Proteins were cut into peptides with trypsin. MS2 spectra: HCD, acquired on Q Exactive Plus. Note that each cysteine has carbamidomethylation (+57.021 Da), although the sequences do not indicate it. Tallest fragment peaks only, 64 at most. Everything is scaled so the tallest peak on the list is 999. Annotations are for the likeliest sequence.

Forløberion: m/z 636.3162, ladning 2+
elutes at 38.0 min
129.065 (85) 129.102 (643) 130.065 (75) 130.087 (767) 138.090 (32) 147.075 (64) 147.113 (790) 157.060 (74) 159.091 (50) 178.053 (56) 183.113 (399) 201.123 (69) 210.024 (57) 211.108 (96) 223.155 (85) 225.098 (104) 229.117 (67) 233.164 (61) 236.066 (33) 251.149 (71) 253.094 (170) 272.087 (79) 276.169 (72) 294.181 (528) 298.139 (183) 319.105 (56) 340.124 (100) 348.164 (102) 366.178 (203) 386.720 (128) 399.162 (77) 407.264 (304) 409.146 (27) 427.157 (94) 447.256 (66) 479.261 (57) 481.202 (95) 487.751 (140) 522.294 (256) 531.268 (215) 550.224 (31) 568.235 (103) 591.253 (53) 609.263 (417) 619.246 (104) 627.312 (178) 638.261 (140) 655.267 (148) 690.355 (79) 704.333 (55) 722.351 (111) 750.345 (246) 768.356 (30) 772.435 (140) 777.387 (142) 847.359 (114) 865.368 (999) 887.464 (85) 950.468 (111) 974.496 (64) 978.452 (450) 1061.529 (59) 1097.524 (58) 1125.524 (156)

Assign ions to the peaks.
b8	865.368
y1	147.113
y1-17	130.087
y1-18	129.102
y2	294.181
b9	978.452
a2	183.113
y3	407.264
y4	522.294
b7	750.345
y9(2+)	531.268
DHI internal	366.178
b3	298.139
parent-18(2+)	627.312
DH internal	253.094
b10	1125.524
y6	772.435
y8(2+)	487.751
y6(2+)	386.720
b8-18	847.359
a7	722.351
DH-28 internal	225.098
b6-18	619.246
SDH internal	340.124
b2	211.108
DHID internal	481.202
SSDH internal	427.157
HI-28 internal	223.155
y7	887.464
y2-18	276.169
HI internal	251.149
ID-28 internal	201.123
ID internal	229.117
y8	974.496
y9	1061.529
a10	1097.524
HIDL internal	479.261

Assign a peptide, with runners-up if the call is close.
1. (pyro)-QVSSDHIDLFK (99%)